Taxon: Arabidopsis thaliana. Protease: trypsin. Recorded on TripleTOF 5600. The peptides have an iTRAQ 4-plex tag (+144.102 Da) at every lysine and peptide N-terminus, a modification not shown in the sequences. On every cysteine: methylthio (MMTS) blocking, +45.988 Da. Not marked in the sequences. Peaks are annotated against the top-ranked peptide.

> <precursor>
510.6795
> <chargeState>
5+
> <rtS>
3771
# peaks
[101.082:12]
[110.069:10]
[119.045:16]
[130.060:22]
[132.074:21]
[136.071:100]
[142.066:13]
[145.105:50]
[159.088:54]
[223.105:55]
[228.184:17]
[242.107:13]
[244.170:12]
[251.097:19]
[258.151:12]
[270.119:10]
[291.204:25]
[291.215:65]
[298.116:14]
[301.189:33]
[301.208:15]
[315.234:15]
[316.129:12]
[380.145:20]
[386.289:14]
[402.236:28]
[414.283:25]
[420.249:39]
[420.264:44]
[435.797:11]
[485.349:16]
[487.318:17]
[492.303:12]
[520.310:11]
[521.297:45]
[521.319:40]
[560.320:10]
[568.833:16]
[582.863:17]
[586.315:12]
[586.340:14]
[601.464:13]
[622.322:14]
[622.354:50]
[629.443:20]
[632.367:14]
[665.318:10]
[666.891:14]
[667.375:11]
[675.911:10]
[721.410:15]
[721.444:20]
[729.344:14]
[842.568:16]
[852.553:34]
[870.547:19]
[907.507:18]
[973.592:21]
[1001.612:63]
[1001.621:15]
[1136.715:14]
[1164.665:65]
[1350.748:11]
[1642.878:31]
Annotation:
291.215: y(1)
420.264: y(2)
521.297: y(3)
622.354: y(4)
721.410: y(5)
907.507: y(6)
315.234: b(3)++
1001.612: b(7)
1164.665: b(8)
632.367: b(9)++
1350.748: b(10)
1642.878: b(12)
852.553: b(6)-H2O
492.303: b(7)-H2O++
666.891: b(10)-H2O++
667.375: b(10)-NH3++
601.464: a(3)
380.145: int SYE
Peptide: VLKPGSMYVSYEWVTTEK [high, 99%]
Calculated monoisotopic mass: 2548.3613 Da
Mass error: -0.1 ppm
Matched intensity: 35%
Order not fixed by the main ion series: V1-K3, P4-M7, Y11-E12